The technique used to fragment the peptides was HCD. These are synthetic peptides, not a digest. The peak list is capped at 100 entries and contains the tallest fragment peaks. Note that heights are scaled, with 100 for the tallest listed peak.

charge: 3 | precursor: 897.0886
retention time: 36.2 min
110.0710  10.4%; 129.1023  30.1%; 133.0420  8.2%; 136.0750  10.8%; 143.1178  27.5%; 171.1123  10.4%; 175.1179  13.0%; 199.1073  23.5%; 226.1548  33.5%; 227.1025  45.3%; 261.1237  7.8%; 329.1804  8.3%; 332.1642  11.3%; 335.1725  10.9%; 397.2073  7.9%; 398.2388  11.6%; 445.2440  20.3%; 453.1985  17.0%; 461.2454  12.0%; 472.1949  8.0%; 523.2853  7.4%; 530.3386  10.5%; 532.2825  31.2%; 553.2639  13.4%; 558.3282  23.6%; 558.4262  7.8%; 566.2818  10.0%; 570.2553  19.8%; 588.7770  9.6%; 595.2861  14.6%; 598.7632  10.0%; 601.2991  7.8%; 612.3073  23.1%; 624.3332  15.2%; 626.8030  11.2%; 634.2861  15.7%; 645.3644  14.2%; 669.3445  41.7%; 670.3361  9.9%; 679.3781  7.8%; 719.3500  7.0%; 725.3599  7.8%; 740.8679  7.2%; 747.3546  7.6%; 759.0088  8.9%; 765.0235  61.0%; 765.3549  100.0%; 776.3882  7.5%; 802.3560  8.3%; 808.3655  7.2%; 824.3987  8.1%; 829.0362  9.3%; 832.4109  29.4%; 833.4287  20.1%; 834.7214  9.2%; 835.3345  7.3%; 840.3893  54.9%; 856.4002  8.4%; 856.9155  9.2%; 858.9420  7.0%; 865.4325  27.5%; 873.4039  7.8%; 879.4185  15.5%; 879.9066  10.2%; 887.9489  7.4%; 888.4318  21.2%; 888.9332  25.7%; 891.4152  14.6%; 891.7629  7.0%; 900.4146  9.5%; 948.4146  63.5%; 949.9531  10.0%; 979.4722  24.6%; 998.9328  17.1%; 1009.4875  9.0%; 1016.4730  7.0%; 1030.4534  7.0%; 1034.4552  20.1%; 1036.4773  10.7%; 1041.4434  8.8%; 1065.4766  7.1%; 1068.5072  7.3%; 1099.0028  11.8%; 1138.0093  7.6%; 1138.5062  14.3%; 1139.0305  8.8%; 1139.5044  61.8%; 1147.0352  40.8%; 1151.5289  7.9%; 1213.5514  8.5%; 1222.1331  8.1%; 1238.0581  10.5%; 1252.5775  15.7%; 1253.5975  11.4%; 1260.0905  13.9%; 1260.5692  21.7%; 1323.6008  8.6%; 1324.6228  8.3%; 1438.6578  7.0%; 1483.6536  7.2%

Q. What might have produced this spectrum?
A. {"AVPEPKATPGEEC(cam)AIC(cam)FYHAANTR": "99%"}

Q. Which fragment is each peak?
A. 175.1179 -> y1, 461.2454 -> y4, 532.2825 -> y5, 669.3445 -> y6, 335.1725 -> y6++, 832.4109 -> y7, 979.4722 -> y8, 1139.5044 -> y9, 570.2553 -> y9++, 1252.5775 -> y10, 626.8030 -> y10++, 1323.6008 -> y11, 1483.6536 -> y12, 948.4146 -> y16++, 998.9328 -> y17++, 1034.4552 -> y18++, 1147.0352 -> y20++, 1260.0905 -> y22++, 840.3893 -> y22+++, 873.4039 -> y23+++, 171.1123 -> b2, 397.2073 -> b4, 719.3500 -> b14++, 1138.0093 -> y20-H2O++, 1138.5062 -> y20-NH3++, 595.2861 -> b12-NH3++, 143.1178 -> a2, 891.4152 -> precursor-NH3+++, 398.2388 -> int. PKAT, 523.2853 -> int. PEPKA, 624.3332 -> int. PEPKAT, 110.0710 -> imm H, 133.0420 -> imm C(cam), 136.0750 -> imm Y